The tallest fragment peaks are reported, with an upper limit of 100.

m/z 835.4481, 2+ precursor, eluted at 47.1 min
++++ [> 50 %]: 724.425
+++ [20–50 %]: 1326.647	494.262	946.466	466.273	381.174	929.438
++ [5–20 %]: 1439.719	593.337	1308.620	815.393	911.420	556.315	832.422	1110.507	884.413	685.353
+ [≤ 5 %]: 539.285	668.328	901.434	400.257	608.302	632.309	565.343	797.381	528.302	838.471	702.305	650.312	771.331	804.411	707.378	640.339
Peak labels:
494.262  int(PPEGI)
539.285  b6-NH3
556.315  b6
668.328  b7-NH3
685.353  b7
724.425  y7
815.393  b8-NH3
832.422  b8
838.471  y8
929.438  b9-NH3
946.466  b9
1308.620  b13-H2O
1326.647  b13
1439.719  b14
Plausible peptides:
1. LSNLGAEFNPPEGIVI	90%
Molecular formula: C76H120N18O24
Order taken from the database: L1-A6, P10-G13, V15-I16

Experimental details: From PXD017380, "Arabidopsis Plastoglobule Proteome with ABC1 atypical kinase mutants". Sample species: Arabidopsis thaliana. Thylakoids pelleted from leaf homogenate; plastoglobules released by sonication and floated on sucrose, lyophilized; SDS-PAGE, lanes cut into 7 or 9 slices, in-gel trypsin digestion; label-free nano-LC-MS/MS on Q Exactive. Sample conditions: strain: Col-0; time: 2.5 weeks growth; medium: soil, 16 hour photoperiod. Proteins were proteolysed with trypsin. Data acquired on Q Exactive.